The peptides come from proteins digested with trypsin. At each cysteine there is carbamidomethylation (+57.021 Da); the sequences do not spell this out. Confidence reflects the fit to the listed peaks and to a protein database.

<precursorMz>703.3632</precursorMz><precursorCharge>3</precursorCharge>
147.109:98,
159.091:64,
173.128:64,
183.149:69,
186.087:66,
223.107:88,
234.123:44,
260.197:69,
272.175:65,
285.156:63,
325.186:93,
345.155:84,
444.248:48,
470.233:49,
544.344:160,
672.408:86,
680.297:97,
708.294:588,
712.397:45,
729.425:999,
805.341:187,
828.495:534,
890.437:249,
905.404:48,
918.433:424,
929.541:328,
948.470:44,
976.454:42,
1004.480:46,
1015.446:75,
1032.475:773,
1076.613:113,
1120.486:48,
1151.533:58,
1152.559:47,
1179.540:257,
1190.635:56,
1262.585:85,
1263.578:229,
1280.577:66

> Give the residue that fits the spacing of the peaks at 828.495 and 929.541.
gap=101.046; residue=threonine (T); residue mass=101.048

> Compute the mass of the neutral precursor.
2107.068 Da, which is the difference m/z − 1.00728 multiplied by 3.

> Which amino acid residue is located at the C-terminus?
Lysine, i.e. K.

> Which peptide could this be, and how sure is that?
1. SYDRGEPLNFTVGQGQVIK (prob. 99%)

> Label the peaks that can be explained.
mz,ion
186.087,int(GQ)
223.107,a2
260.197,y2
285.156,int(VGQ)
325.186,int(PLN)
544.344,y5
672.408,y6
680.297,a6
708.294,b6
712.397,y7-NH3
729.425,y7
805.341,b7
828.495,y8
890.437,a8
918.433,b8
929.541,y9
1004.480,a9
1015.446,b9-NH3
1032.475,b9
1076.613,y10
1179.540,b10
1190.635,y11
1262.585,b11-H2O
1263.578,b11-NH3
1280.577,b11